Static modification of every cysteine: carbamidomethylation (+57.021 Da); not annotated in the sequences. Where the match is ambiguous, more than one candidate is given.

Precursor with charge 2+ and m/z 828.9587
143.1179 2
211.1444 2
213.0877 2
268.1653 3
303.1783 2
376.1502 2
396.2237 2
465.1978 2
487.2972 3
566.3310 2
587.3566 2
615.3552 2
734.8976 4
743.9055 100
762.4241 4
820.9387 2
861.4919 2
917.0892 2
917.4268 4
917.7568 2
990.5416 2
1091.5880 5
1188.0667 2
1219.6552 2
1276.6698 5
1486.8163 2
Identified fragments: y2 +QR at 303.1783, y4 +AL at 487.2972, y5 +Q at 615.3552, y6 +F at 762.4241, y7 +V at 861.4919, y8 +E at 990.5416, y9 +T at 1091.5880, y10 +Q at 1219.6552, y11 +G at 1276.6698, y13 +PL at 1486.8163, y13++ at 743.9055, b3 +AVP at 268.1653, b6 +LGQ at 566.3310, y13-H2O++ at 734.8976, a2 at 143.1179, internal-PL at 211.1444, internal-PLGQ at 396.2237
ID: AVPLGQTEVFQALQR [firm, 99%]
PTMs: none | Molecular formula: C74H121N21O22 | Monoisotopic mass: 1655.8995 Da | Error: +2.0 ppm | Explained intensity: 88% | Bond coverage: 11 of 14 | Protein: THO complex subunit 6 (THOC6, Q86W42) | Location: 8-22 | Observed mass: 1655.903 Da

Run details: Organism: Homo sapiens. These are HCD spectra.